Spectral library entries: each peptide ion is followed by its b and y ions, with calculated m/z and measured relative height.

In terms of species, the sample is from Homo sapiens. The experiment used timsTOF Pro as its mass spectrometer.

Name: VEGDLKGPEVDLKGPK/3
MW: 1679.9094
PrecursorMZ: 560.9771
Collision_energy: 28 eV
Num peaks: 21
229.118 576 b2
271.687 745 y5(2+)
286.140 212 b3
301.187 491 y3
401.167 398 b4
429.282 381 y4
520.293 229 y10(2+)
542.366 76 y5
584.340 474 y11(2+)
640.882 728 y12(2+)
657.393 390 y6
698.396 279 y13(2+)
699.367 279 b7
726.906 872 y14(2+)
756.461 178 y7
791.428 999 y15(2+)
796.420 347 b8
885.504 406 y8
982.557 406 y9
1039.578 796 y10
1167.673 296 y11

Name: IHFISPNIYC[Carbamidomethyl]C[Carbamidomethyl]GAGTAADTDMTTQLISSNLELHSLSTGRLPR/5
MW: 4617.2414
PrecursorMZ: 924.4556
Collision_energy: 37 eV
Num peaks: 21
398.219 135 b3
461.761 594 b8(2+)
511.303 310 b4
543.293 864 b9(2+)
598.335 270 b5
623.308 810 b10(2+)
683.383 607 y12(2+)
731.834 837 b12(2+)
767.352 878 b13(2+)
809.430 810 b7
883.979 756 y16(2+)
922.515 783 b8
940.521 999 y17(2+)
997.063 635 y18(2+)
1061.092 500 y19(2+)
1085.578 122 b9
1111.616 310 y20(2+)
1245.609 526 b10
1285.174 203 y23(2+)
1393.211 419 y25(2+)
1428.730 446 y26(2+)

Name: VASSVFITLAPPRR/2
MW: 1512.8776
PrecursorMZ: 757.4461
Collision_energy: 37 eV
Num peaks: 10
345.177 764 b4
525.326 705 y4
591.314 529 b6
596.363 881 y5
805.445 264 b8
810.494 529 y7
918.529 411 b9
923.578 294 y8
1070.647 999 y9
1339.773 264 b13

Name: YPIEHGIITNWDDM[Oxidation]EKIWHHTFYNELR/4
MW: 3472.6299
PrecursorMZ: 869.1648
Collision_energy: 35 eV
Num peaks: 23
288.203 494 y2
503.250 285 b4
531.289 209 y4
540.267 220 y8(2+)
608.797 736 y9(2+)
662.838 384 b11(2+)
694.352 494 y5
697.330 670 b6
720.351 439 b12(2+)
841.420 527 y6
851.383 889 b14(2+)
923.499 241 b8
942.468 483 y7
979.951 648 b16(2+)
1017.978 461 y15(2+)
1075.492 999 y16(2+)
1129.533 977 b18(2+)
1138.589 472 b10
1168.531 274 y17(2+)
1276.077 285 y19(2+)
1317.116 505 b21(2+)
1402.665 373 y10
1554.722 252 b13

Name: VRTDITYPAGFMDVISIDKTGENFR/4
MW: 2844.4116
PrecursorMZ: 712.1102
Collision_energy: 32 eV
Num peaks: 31
425.227 62 b7(2+)
426.222 227 y7(2+)
436.230 62 y3
472.251 220 b4
473.753 262 b8(2+)
483.736 289 y8(2+)
583.794 531 y10(2+)
585.336 441 b5
611.317 400 b11(2+)
622.294 69 y5
640.336 834 y11(2+)
676.837 964 b12(2+)
686.383 689 b6
689.870 269 y12(2+)
723.342 386 y6
747.383 289 y13(2+)
812.904 420 y14(2+)
849.446 999 b7
851.437 62 y7
886.438 400 y15(2+)
914.949 413 y16(2+)
940.485 200 b17(2+)
950.467 517 y17(2+)
966.464 365 y8
998.993 427 y18(2+)
1017.536 76 b9
1074.558 365 b10
1079.548 214 y9
1166.580 179 y10
1279.664 227 y11
1493.759 262 y13

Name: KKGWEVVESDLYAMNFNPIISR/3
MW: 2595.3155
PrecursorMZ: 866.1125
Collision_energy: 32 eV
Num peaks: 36
262.151 749 y2
293.190 430 y5(2+)
350.211 629 y6(2+)
375.235 679 y3
480.767 999 y8(2+)
500.298 669 b4
546.287 509 y9(2+)
579.793 440 b10(2+)
581.805 729 y10(2+)
585.372 350 y5
636.335 320 b11(2+)
663.337 490 y11(2+)
699.415 699 y6
717.867 410 b12(2+)
728.409 270 b6
753.385 529 b13(2+)
818.906 430 b14(2+)
827.477 749 b7
846.483 539 y7
875.927 400 b15(2+)
885.430 599 y15(2+)
949.461 330 b16(2+)
960.526 210 y8
984.498 340 y17(2+)
1006.483 649 b17(2+)
1043.552 390 b9
1091.567 519 y9
1111.551 180 b19(2+)
1162.604 559 y10
1168.093 529 b20(2+)
1170.570 569 y20(2+)
1211.609 380 b21(2+)
1271.663 490 b11
1325.667 320 y11
1434.726 240 b12
1505.763 90 b13

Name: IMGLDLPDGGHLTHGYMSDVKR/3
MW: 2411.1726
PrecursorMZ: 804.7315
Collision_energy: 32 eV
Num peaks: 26
245.132 510 b2
302.153 775 b3
402.282 92 y3
415.237 826 b4
530.264 469 b5
546.766 683 y9(2+)
553.769 764 b11(2+)
604.341 194 y5
643.348 550 b6
735.382 387 y6
740.401 500 b7
750.872 846 y13(2+)
779.383 601 y14(2+)
836.897 999 y15(2+)
839.406 214 b16(2+)
855.428 489 b8
885.423 775 y16(2+)
941.965 601 y17(2+)
955.467 408 y8
999.479 693 y18(2+)
1005.956 377 b19(2+)
1056.021 652 y19(2+)
1084.531 918 y20(2+)
1092.526 275 y9
1150.052 530 y21(2+)
1219.614 214 b12

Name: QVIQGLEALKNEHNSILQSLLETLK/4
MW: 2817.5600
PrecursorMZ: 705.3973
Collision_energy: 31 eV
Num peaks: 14
341.218 999 b3
361.245 282 y3
490.287 317 y4
522.819 646 y9(2+)
603.371 106 y5
639.382 458 b6
716.455 118 y6
803.487 106 y7
931.546 517 y8
990.560 470 y17(2+)
1044.630 306 y9
1108.605 599 b20(2+)
1175.652 552 y21(2+)
1244.746 118 y11

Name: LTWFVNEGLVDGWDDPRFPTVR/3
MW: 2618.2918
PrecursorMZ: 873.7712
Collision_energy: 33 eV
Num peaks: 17
401.218 265 b3
436.759 500 y7(2+)
548.287 317 b4
619.356 187 y5
647.355 57 b5
673.336 281 y11(2+)
730.849 349 y12(2+)
761.398 52 b6
780.384 245 y13(2+)
865.436 52 y15(2+)
872.510 146 y7
929.958 161 y16(2+)
986.979 437 y17(2+)
1036.513 390 y18(2+)
1110.048 999 y19(2+)
1159.615 47 b10
1203.087 47 y20(2+)

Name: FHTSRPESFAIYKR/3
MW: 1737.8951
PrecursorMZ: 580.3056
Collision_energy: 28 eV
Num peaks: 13
285.135 534 b2
315.161 453 b5(2+)
466.277 674 y3
471.725 755 b8(2+)
545.259 779 b9(2+)
579.361 337 y4
580.778 604 b10(2+)
650.398 720 y5
677.367 685 y11(2+)
727.891 999 y12(2+)
796.421 407 y13(2+)
884.499 232 y7
1110.594 128 y9

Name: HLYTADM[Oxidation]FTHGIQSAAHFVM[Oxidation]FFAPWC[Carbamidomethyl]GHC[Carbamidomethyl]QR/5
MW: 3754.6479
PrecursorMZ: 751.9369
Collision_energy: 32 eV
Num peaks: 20
251.150 695 b2
300.637 731 y4(2+)
409.163 487 y6(2+)
463.208 110 y3
498.218 597 b8(2+)
515.261 865 b4
548.742 292 b9(2+)
586.248 305 y9(2+)
600.267 463 y4
617.271 621 b10(2+)
657.289 256 y5
702.324 426 b12(2+)
766.354 426 b13(2+)
806.834 390 y12(2+)
817.319 122 y6
856.368 682 y13(2+)
880.907 548 b16(2+)
929.902 999 y14(2+)
1003.398 122 y7
1403.641 426 b12

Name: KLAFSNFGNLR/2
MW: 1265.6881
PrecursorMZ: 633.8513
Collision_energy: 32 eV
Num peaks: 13
288.203 182 y2
313.223 408 b3
402.246 87 y3
460.292 87 b4
547.324 174 b5
606.336 243 y5
661.367 78 b6
720.379 756 y6
807.411 999 y7
808.435 382 b7
954.479 478 y8
1025.516 504 y9
1138.600 469 y10

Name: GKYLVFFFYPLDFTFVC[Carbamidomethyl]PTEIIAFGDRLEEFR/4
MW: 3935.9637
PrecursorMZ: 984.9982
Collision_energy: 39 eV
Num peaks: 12
322.187 885 y2
733.394 392 y12(2+)
855.476 316 b7
896.965 367 y15(2+)
943.482 405 b15(2+)
976.980 619 y16(2+)
1026.515 759 y17(2+)
1100.049 847 y18(2+)
1150.573 582 y19(2+)
1165.608 455 b9
1281.620 506 y21(2+)
1338.162 999 y22(2+)

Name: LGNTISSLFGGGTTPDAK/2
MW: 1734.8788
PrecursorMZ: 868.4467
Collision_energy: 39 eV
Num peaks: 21
285.156 164 b3
386.203 500 b4
430.230 436 y4
499.287 400 b5
531.277 409 y5
586.320 454 b6
632.325 263 y6
673.352 572 b7
689.346 372 y7
746.368 354 y8
786.436 173 b8
803.389 699 y9
933.504 263 b9
950.458 999 y10
1063.542 309 y11
1104.568 109 b12
1150.574 173 y12
1205.616 318 b13
1237.606 518 y13
1306.664 372 b14
1350.690 209 y14